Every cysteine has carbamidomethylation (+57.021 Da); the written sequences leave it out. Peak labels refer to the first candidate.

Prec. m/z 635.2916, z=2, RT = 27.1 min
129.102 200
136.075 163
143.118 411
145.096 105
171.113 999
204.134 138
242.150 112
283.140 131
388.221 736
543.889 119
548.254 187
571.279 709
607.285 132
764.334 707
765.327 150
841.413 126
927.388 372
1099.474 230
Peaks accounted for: 129.102: y1-H2O, 136.075: immonium Y, 143.118: a2, 171.113: b2, 204.134: y2, 242.150: b3, 388.221: y4, 548.254: y5, 764.334: y7, 927.388: y8, 1099.474: y10
Top hit: VAATYSECPSGK
Reliability: 99%
Mods: only the fixed ones | Molecular formula: C53H84N14O20S | Calculated mass: 1268.5707 Da | Precursor mass error: -1.6 ppm | Share of listed intensity explained: 74% | Protein: Peptidyl-prolyl cis-trans isomerase (LOC101255071, A0A3Q7J7T9) | Species: Solanum lycopersicum | Precursor neutral mass: 1268.569 Da

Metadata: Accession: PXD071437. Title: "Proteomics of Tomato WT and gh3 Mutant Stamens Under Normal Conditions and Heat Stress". Sample species: Solanum lycopersicum. Proteomes of tomato Micro-Tom wild type and gh3 mutant stamens are compared. Stamens from 10 mm buds were sampled under normal conditions and after 5 days of heat stress. The design tests genotype and heat effects. Sample conditions: strain: Micro-Tom; material: stamens from 10 mm floral buds. Protease: trypsin. Run on Q Exactive.